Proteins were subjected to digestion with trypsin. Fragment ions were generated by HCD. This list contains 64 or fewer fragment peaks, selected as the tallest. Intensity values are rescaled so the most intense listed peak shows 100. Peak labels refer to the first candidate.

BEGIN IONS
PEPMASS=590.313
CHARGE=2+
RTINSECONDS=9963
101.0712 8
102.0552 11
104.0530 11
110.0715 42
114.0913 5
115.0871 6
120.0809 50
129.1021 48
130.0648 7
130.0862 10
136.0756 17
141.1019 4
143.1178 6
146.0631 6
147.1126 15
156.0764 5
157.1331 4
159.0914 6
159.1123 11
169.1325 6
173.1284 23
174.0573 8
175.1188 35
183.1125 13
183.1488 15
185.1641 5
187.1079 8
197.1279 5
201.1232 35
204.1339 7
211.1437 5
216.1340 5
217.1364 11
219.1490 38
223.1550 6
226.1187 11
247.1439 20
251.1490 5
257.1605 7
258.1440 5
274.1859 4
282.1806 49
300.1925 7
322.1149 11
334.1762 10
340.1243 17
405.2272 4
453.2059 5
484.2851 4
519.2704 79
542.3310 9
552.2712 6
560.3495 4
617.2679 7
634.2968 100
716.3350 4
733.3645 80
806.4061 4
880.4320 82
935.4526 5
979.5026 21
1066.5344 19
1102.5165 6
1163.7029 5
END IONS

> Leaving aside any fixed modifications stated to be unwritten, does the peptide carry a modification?
Yes, deamidation on N6.

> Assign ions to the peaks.
* 175.1188 = y1 +R
* 274.1859 = y2 +V
* 405.2272 = y3 +M
* 519.2704 = y4 +N
* 634.2968 = y5 +N[+0.9840]
* 733.3645 = y6 +V
* 880.4320 = y7 +F
* 979.5026 = y8 +V
* 1066.5344 = y9 +S
* 201.1232 = b2 +LS
* 300.1925 = b3 +V
* 257.1605 = y2-NH3
* 617.2679 = y5-NH3
* 716.3350 = y6-NH3
* 183.1125 = b2-H2O
* 282.1806 = b3-H2O
* 173.1284 = a2
* 159.1123 = int SV-CO
* 187.1079 = int SV
* 219.1490 = int VF-CO
* 247.1439 = int VF
* 334.1762 = int SVF
* 104.0530 = imm. M
* 120.0809 = imm. F

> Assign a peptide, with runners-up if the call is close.
LSVFVN[+0.9840]NMVR 95%

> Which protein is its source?
Cathepsin F (CTSF, Q9UBX1), residues 208 to 217.

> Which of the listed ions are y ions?
y1, y2, y3, y4, y5, y6, y7, y8 and y9.

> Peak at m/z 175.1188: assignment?
m/z 175.1188 is identified as y1, representing the last residue (R), charge 1+.

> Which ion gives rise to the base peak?
The ion y5 accounts for m/z 634.2968: the last 5 residues (NNMVR), charge 1+.